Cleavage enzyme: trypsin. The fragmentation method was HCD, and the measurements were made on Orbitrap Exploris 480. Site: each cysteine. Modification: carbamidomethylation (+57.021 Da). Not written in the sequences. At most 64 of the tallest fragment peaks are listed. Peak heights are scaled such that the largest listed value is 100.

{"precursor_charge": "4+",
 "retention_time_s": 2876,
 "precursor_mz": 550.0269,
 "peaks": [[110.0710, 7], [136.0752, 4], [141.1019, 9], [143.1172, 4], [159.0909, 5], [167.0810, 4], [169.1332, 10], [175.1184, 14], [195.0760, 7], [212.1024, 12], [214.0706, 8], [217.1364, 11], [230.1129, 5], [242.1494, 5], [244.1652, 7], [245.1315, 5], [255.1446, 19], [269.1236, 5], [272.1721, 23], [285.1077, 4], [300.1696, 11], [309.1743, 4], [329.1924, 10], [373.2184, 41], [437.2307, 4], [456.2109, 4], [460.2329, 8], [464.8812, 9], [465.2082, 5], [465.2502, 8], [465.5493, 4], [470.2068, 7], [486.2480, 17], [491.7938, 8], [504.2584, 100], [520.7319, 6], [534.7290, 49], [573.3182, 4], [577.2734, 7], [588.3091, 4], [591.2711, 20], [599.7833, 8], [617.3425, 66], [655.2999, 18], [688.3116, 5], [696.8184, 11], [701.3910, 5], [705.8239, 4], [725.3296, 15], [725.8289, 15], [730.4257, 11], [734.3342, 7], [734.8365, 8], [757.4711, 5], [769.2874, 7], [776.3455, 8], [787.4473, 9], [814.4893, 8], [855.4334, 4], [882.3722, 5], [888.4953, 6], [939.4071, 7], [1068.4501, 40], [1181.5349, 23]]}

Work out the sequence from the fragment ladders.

Precursor at m/z 550.0269 and 4+, hence neutral mass 2196.078 Da.

The y ions, taken from the C-terminus, build up from water plus a proton (19.018):
y1 175.1184: +156.1006 = R
y2 272.1721: +97.0537 = P
y3 373.2184: +101.0463 = T
y4 504.2584: +131.0400 = M
y5 617.3425: +113.0841 = L/I
y6 730.4257: +113.0832 = L/I
y7 787.4473: +57.0216 = G
y8 888.4953: +101.0480 = T
Last y ion to MH+: 1308.59 = a gap, not read here

b-ion ladder, read starting at the N-terminus, from a single proton (1.007):
b2 300.1696: +299.1623 = possibly L/I + W
b3 437.2307: +137.0611 = H
b? 776.3455: +339.1148 = a gap, not read here
b? 939.4071: +163.0616 = Y
b? 1068.4501: +129.0430 = E
b? 1181.5349: +113.0848 = L/I

Between the cleavages of b 1181.5349 and y 888.4953, by the precursor mass: 128.06 = Q

Together the steps give {299.1623}H{339.1148}YELQTGLLMTPR, with each open stretch written as its mass. I and L are not distinguished.

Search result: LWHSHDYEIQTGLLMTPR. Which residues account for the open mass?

The gap of 299.1623 is LW, calculated 299.163.
The gap of 339.1148 is SHD, calculated 339.118.
The peptide's calculated mass is 2196.079 Da.

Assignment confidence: 0.99
Ions assigned: 110.0710 = H immonium; 136.0752 = Y immonium; 159.0909 = W immonium; 175.1184 = y1; 212.1024 = int QT-H2O; 217.1364 = int LM-CO; 230.1129 = int QT; 242.1494 = int IQ; 245.1315 = int LM; 255.1446 = y2-NH3; 272.1721 = y2; 300.1696 = b2; 309.1743 = y5^2; 373.2184 = y3; 437.2307 = b3; 470.2068 = b7^2; 486.2480 = y4-H2O; 504.2584 = y4; 534.7290 = b8^2; 591.2711 = b9^2; 617.3425 = y5; 655.2999 = b10^2; 696.8184 = b11-H2O^2; 705.8239 = b11^2; 725.3296 = b12-H2O^2; 725.8289 = b12-H2O^2 iso1; 730.4257 = y6; 734.3342 = b12^2; 734.8365 = b12^2 iso1; 776.3455 = b6; 787.4473 = y7; 888.4953 = y8; 939.4071 = b7; 1068.4501 = b8; 1181.5349 = b9